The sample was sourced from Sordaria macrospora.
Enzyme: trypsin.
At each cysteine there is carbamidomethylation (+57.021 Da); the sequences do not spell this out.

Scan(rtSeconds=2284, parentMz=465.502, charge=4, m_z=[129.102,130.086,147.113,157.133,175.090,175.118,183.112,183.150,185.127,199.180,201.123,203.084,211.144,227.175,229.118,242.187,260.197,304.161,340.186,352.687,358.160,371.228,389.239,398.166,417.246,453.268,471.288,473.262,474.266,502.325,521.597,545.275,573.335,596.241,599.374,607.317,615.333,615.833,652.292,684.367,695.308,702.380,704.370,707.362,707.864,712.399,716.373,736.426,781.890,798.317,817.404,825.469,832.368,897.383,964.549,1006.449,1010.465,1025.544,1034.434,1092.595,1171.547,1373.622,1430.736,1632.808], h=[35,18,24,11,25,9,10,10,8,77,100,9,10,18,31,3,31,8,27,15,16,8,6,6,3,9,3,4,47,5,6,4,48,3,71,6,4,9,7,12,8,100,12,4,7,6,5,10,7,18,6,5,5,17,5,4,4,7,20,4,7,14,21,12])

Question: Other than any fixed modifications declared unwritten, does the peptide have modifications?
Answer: Modifications to report: none.

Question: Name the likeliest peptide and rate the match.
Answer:
  LLAMSNHQEVHPLELK [0.99]

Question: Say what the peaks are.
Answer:
129.102 y1-H2O
130.086 y1-NH3
147.113 y1
199.180 a2
227.175 b2
242.187 y2-H2O
260.197 y2
340.186 int PLE
371.228 y3-H2O
389.239 y3
453.268 int PLEL
474.266 y8-NH3(2+)
502.325 y4
599.374 y5
615.333 y10(2+)
707.362 y12-NH3(2+)
736.426 y6
964.549 y8
1092.595 y9
1430.736 y12
1632.808 y14

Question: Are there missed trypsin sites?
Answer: Missed cleavages: none.